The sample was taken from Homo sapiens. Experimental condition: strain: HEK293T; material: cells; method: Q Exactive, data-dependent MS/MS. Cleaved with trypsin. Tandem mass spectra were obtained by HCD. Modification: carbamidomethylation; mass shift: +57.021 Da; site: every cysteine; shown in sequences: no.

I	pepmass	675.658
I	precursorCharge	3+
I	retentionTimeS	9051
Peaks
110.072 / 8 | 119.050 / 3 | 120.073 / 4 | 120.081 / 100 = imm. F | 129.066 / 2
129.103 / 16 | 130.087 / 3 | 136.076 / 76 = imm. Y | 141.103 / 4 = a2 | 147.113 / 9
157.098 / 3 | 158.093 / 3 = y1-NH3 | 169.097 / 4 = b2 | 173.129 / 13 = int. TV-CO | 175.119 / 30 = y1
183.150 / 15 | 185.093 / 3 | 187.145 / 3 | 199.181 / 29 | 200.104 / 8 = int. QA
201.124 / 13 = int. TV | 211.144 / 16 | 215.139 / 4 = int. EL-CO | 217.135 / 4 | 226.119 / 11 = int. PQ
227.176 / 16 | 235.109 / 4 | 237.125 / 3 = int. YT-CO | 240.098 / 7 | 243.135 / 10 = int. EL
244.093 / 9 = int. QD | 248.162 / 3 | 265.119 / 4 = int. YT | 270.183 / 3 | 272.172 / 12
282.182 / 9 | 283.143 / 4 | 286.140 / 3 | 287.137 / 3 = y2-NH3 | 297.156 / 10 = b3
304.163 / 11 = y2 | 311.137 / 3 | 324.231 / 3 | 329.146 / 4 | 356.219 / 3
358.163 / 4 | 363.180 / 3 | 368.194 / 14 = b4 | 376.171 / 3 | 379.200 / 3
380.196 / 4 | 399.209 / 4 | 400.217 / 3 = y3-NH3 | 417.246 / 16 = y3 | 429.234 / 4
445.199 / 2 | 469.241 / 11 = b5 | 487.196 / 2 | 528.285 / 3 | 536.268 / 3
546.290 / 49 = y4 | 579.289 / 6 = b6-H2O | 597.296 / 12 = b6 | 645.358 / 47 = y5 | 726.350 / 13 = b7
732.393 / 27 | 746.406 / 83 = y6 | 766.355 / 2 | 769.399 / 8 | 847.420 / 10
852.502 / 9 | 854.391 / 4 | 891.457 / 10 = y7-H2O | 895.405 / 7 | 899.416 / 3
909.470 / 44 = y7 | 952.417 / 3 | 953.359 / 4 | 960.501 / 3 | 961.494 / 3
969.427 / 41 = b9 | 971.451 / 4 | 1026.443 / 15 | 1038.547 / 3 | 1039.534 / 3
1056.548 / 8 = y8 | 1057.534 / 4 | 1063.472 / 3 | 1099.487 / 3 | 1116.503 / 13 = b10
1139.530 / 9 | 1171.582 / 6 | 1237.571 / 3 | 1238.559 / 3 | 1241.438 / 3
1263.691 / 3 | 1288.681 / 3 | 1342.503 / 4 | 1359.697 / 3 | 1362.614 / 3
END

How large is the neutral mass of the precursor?
The calculation (m/z − 1.00728) × 3 returns 2023.952 Da.

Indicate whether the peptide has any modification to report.
None.

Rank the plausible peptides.
1) APQATQEQDFYTVELER, 0.99

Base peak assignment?
m/z 120.081, ion imm. F, the immonium ion of phenylalanine.

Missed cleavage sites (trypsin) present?
No missed sites.

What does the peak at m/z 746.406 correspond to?
The identity of the m/z 746.406 peak is y6: the last 6 residues (TVELER), charge 1+.